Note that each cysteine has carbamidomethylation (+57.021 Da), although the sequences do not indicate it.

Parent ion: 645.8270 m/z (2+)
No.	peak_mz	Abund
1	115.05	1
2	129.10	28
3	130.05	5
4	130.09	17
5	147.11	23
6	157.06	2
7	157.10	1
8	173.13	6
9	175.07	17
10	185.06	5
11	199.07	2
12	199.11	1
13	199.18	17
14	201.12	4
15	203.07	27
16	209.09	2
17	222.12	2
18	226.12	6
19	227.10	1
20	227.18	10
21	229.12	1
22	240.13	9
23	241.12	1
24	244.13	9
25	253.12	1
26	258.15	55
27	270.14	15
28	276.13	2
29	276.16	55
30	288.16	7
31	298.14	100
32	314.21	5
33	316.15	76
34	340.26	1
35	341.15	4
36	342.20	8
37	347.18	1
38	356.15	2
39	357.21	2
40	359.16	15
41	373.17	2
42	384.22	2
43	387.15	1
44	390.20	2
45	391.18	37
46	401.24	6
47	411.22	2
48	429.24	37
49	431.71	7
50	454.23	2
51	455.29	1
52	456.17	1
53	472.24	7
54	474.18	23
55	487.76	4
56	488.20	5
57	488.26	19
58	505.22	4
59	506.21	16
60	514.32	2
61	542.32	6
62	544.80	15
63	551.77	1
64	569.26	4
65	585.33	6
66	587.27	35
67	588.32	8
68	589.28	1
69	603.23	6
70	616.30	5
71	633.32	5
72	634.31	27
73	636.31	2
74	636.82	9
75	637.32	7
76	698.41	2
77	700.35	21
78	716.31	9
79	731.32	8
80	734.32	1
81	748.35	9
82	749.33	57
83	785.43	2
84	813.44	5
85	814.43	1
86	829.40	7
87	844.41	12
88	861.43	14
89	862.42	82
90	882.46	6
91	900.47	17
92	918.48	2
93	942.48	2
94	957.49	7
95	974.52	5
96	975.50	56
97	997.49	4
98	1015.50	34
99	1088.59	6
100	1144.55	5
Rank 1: DSLLLDKDN[Deamidated]EK
Match confidence: 0.99
Lower-ranked matches: nothing close
Formula: C54H91N13O23; Calculated monoisotopic mass: 1289.6351 Da; Mass error: +3.4 ppm; Explained intensity: 83%; Cleavages seen: 10 of 10; Measured neutral mass: 1289.639 Da
Assignments: 129.10: y1-H2O; 130.09: y1-NH3; 147.11: y1; 173.13: internal-SL-CO; 175.07: a2; 185.06: b2-H2O; 199.18: internal-LL-CO; 201.12: internal-SL; 203.07: b2; 227.18: internal-LL; 229.12: internal-LD; 244.13: internal-DK; 258.15: y2-H2O; 276.16: y2; 288.16: a3; 298.14: b3-H2O; 314.21: internal-SLL; 316.15: b3; 340.26: internal-LLL; 342.20: internal-LLD; 357.21: internal-LDK; 359.16: internal-DKD; 373.17: y3-H2O; 384.22: b7-H2O²⁺; 391.18: y3; 401.24: a4; 411.22: b4-H2O; 429.24: b4; 431.71: y7²⁺; 455.29: internal-LLLD; 472.24: internal-LDKD; 474.18: internal-DKDN[Deamidated]; 488.20: y4-H2O; 488.26: y8²⁺; 506.21: y4; 514.32: a5; 542.32: b5; 544.80: y9²⁺; 588.32: y10²⁺; 616.30: y5-H2O; 634.31: y5; 636.82: precursor-H2O²⁺; 637.32: precursor-NH3²⁺; 731.32: y6-H2O; 749.33: y6; 844.41: y7-H2O; 862.42: y7; 882.46: b8-H2O; 900.47: b8; 957.49: y8-H2O; 975.50: y8; 997.49: b9-H2O; 1015.50: b9; 1088.59: y9; 1144.55: b10

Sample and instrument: Derived from Homo sapiens. The protein sample was treated with trypsin for digestion. Fragmented by HCD.